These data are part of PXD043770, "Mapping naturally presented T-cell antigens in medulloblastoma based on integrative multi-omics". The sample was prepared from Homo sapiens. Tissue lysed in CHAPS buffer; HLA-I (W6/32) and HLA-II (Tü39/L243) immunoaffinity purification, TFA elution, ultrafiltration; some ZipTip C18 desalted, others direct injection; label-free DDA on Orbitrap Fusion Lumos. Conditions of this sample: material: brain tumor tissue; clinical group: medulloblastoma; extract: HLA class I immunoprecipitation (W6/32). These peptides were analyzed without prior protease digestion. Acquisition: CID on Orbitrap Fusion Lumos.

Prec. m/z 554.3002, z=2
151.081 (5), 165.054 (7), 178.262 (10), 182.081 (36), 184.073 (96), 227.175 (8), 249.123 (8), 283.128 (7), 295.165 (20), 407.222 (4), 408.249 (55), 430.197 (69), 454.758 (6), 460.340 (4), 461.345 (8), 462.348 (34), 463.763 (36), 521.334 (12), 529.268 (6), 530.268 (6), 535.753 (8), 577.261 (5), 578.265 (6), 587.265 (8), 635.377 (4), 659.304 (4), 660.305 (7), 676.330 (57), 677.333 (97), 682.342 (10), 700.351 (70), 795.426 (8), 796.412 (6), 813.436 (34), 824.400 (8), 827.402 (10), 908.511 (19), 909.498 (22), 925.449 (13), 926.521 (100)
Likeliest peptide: EETLNILLY
Chance of being right: 75%
Close rivals: EETLNILIY [25%]
Peak annotations under the best match:
y1+: 182.081
internal IL: 227.175
y2+: 295.165
y3+: 408.249
y4+: 521.334
b5+: 587.265
y5+: 635.377
b6-H2O+: 682.342
b6+: 700.351
b7-H2O+: 795.426
b7-NH3+: 796.412
b7+: 813.436
b8-H2O+: 908.511
b8-NH3+: 909.498
b8+: 926.521
Likely also present: NFSDLVFTY (2+, m/z 553.26): y2+ 283.128, y3+ 430.197, y4+ 529.268, b5+ 577.261, b6+ 676.330